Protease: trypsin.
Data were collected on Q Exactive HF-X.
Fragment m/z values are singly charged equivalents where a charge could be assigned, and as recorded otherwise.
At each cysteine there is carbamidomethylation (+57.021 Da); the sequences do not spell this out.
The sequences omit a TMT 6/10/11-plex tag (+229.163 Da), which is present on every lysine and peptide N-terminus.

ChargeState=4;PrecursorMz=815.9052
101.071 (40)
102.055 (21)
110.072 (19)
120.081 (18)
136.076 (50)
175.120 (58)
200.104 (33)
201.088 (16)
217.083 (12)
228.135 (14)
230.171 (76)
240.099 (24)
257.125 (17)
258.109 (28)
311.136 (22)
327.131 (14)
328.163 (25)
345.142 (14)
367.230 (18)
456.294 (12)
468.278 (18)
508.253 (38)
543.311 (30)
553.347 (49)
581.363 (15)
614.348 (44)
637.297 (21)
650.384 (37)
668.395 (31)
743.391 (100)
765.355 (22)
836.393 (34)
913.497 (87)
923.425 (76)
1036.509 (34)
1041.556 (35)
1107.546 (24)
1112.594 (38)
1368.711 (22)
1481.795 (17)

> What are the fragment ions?
| m/z | ion |
|---|---|
| 101.071 | imm(Q) |
| 102.055 | imm(E) |
| 120.081 | imm(F) |
| 175.120 | y1 |
| 200.104 | int(QA) |
| 201.088 | int(AE) |
| 217.083 | int(SE) |
| 228.135 | int(VQ) |
| 230.171 | tag ion |
| 240.099 | int(EQ-H2O) |
| 257.125 | int(QQ) |
| 258.109 | int(EQ) |
| 327.131 | int(SEQ-H2O) |
| 328.163 | int(QAQ) |
| 345.142 | int(SEQ) |
| 468.278 | b2-H2O |
| 508.253 | y4 |
| 543.311 | b3 |
| 614.348 | b4 |
| 637.297 | y5 |
| 743.391 | b5 |
| 765.355 | y6 |
| 836.393 | y7 |
| 913.497 | b7 |
| 923.425 | y8 |
| 1036.509 | y9 |
| 1041.556 | b8 |
| 1107.546 | y10 |
| 1112.594 | b9 |
| 1368.711 | b11 |
| 1481.795 | b12 |

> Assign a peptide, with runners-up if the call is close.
{"QQGAEAVQAQQLAEGASEQALSAQEGFER": "99%"}

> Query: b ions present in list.
b3, b4, b5, b7, b8, b9, b11 and b12.